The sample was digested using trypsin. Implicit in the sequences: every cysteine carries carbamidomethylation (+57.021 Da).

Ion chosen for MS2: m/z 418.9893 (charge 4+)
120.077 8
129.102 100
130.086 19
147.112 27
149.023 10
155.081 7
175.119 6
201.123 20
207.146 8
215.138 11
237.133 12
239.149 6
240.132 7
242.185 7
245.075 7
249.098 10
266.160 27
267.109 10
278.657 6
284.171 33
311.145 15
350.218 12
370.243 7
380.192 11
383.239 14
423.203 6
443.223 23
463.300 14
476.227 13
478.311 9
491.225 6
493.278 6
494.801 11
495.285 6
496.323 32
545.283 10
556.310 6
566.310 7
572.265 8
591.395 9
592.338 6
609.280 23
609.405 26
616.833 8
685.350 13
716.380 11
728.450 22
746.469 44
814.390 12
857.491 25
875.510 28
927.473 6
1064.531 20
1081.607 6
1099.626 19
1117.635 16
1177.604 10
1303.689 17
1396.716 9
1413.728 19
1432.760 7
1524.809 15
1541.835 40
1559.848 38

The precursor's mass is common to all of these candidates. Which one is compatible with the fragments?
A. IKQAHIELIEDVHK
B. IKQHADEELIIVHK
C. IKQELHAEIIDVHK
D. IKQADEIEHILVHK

D = IKQADEIEHILVHK. Matched ions (b and y): 9 for A, 13 for B, 8 for C and 21 for D.

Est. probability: 0.99
Peak annotations: 147.11 is y1, 284.17 is y2, 383.24 is y3, 496.32 is y4, 609.41 is y5, 746.47 is y6, 875.51 is y7, 494.80 is y8(2+), 1117.64 is y9, 616.83 is y10(2+), 1303.69 is y11, 716.38 is y12(2+), 1559.85 is y13, 242.19 is b2, 370.24 is b3, 556.31 is b5, 278.66 is b5(2+), 685.35 is b6, 927.47 is b8, 1064.53 is b9, 1177.60 is b10, 129.10 is y1-H2O, 130.09 is y1-NH3, 266.16 is y2-H2O, 478.31 is y4-H2O, 857.49 is y7-H2O, 1099.63 is y9-H2O, 1413.73 is y12-H2O, 1541.84 is y13-H2O, 237.13 is int(VH), 245.08 is int(DE), 249.10 is int(EH-H2O), 267.11 is int(EH), 350.22 is int(LVH), 380.19 is int(IEH), 443.22 is int(KQAD), 463.30 is int(HILV), 493.28 is int(IEHI)